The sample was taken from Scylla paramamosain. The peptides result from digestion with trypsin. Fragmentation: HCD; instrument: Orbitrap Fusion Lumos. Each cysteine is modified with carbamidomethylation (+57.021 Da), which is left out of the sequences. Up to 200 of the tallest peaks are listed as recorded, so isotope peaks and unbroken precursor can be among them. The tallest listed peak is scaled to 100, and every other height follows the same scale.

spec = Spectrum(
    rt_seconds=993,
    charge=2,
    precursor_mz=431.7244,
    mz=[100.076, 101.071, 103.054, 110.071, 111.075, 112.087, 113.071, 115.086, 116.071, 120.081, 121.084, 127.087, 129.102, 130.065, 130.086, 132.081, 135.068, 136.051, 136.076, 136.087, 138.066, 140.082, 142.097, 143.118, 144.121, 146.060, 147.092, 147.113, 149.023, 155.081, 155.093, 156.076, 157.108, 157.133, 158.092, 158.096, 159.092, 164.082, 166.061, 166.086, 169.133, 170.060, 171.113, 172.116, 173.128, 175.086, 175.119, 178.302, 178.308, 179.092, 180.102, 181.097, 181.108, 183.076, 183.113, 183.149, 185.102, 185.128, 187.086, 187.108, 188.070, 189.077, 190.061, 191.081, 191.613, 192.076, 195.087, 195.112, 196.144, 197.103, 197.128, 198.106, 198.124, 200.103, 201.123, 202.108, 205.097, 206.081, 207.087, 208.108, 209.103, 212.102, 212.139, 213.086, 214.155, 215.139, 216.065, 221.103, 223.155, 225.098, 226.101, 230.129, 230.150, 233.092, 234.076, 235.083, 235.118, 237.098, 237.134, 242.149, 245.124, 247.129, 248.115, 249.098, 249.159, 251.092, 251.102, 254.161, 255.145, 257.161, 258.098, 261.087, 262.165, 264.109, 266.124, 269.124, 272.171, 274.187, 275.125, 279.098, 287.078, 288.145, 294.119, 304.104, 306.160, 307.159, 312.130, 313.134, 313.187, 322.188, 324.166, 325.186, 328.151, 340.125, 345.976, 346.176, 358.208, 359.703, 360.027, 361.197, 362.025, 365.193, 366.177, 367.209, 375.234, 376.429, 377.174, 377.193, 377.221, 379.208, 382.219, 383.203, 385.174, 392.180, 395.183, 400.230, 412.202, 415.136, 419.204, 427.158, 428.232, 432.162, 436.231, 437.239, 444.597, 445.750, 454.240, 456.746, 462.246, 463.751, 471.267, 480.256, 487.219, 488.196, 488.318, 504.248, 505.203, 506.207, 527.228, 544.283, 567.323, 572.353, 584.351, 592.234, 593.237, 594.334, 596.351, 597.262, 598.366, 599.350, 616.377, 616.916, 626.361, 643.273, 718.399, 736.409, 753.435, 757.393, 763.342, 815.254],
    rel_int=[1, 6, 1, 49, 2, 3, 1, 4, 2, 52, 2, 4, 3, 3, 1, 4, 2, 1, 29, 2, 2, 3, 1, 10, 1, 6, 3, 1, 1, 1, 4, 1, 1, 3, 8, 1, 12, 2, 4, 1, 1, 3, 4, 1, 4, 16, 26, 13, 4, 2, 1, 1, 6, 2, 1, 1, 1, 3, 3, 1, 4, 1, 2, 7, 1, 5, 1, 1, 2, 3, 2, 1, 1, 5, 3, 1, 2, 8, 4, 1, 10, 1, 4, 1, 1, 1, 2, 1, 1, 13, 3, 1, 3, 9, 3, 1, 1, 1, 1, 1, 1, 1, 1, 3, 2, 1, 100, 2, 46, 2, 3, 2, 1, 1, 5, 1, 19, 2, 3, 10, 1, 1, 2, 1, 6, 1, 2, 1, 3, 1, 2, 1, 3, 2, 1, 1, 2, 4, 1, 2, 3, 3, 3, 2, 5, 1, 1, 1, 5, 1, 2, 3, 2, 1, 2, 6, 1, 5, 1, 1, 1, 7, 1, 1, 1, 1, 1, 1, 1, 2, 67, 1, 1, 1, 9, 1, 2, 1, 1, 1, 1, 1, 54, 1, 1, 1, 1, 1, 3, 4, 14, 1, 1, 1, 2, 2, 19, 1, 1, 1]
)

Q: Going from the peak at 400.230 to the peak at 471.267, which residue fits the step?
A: For a gap of 71.037, the match is alanine (A), with residue mass 71.037.

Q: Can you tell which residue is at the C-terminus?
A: That is arginine (R).

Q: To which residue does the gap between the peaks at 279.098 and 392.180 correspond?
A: The spacing of 113.082 matches leucine or isoleucine (L/I), whose residue mass is 113.084.

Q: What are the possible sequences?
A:
#1 DYIAQPR (confidence 98%)

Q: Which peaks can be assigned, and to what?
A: 101.071 is imm. Q, 112.087 is imm. R-NH3, 136.076 is imm. Y, 157.108 is y1-H2O, 157.133 is int IA-CO, 158.092 is y1-NH3, 175.119 is y1, 185.128 is int IA, 200.103 is int AQ, 251.102 is a2, 254.161 is y2-H2O, 255.145 is y2-NH3, 261.087 is b2-H2O, 272.171 is y2, 279.098 is b2, 313.187 is int IAQ, 382.219 is y3-H2O, 383.203 is y3-NH3, 392.180 is b3, 400.230 is y3, 454.240 is y4-NH3, 471.267 is y4, 567.323 is y5-NH3, 584.351 is y5